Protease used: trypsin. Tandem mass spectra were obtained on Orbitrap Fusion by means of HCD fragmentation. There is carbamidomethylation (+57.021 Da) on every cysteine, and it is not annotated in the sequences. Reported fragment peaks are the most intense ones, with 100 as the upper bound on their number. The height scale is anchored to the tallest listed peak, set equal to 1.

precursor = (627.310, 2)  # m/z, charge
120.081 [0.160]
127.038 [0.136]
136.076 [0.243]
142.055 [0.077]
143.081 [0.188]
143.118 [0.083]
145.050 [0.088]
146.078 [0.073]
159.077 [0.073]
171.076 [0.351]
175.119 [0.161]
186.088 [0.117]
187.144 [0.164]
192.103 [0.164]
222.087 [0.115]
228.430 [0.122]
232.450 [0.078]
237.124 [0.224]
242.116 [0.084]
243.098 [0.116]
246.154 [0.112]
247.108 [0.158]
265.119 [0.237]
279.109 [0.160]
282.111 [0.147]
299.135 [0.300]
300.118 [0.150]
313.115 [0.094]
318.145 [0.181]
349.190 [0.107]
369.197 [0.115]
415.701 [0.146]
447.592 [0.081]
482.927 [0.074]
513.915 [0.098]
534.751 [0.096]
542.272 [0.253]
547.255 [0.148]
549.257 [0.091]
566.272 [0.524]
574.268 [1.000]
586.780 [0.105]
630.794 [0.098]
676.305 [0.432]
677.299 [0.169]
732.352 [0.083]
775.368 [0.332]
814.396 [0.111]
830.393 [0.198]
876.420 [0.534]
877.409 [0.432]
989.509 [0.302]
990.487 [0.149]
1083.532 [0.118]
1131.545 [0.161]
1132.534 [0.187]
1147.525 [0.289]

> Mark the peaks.
175.119  y1
547.255  y5
676.305  y6
775.368  y7
876.420  y8
989.509  y9
265.119  b2
247.108  b2-H2O
237.124  a2
136.076  immonium Y

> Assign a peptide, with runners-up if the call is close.
1. YTLTVENNSGR (prob. 0.99)